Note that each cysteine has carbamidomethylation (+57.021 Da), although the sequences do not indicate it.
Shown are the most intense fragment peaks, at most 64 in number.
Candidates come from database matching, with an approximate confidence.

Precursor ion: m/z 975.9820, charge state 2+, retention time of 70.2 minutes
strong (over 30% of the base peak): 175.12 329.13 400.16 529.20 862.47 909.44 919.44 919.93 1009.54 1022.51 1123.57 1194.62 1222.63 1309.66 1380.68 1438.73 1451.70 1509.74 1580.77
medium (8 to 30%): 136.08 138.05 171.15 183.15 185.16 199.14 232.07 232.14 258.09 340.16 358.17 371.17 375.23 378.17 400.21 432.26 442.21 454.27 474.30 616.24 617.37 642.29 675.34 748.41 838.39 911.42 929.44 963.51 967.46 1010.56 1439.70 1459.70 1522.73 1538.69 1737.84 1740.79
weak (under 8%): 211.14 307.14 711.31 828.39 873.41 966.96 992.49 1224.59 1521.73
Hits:
1) IPCAAESVTIAYNESIGR (prob. 99%)
Elemental formula: C83H135N23O29S
Precursor mass error: -1.1 ppm
Intensity explained: 58%
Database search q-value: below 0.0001
From protein: SET and MYND domain-containing protein 4 (A0A7M7H9F3)
Location: 181-198
Neutral mass: 1949.949 Da
What each peak is: y12 at 1309.66 | y10 at 1123.57 | y8 at 909.44 | y17^2 at 919.44 | y13 at 1438.73 | internal-PCAAE at 529.20 | y14 at 1509.74 | internal-PCAA at 400.16 | y1 at 175.12 | y15 at 1580.77 | internal-PCA at 329.13 | y9 at 1022.51 | y11 at 1222.63 | y16 at 1740.79 | imm. Y at 136.08 | y7 at 838.39 | parent-17^2 at 967.46 | internal-PC at 258.09 | a2 at 183.15 | y4 at 432.26 | b4 at 442.21 | b6 at 642.29 | b3 at 371.17 | y2 at 232.14 | b9 at 929.44 | y6 at 675.34 | internal-PCAAES at 616.24 | internal-CA at 232.07 | b9-18 at 911.42 | b8 at 828.39 | b7-18 at 711.31 | b2 at 211.14

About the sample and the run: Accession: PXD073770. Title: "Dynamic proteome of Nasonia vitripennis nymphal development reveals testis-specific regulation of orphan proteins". The biological material was derived from Nasonia vitripennis. The protease here was trypsin. MS used: Q Exactive HF.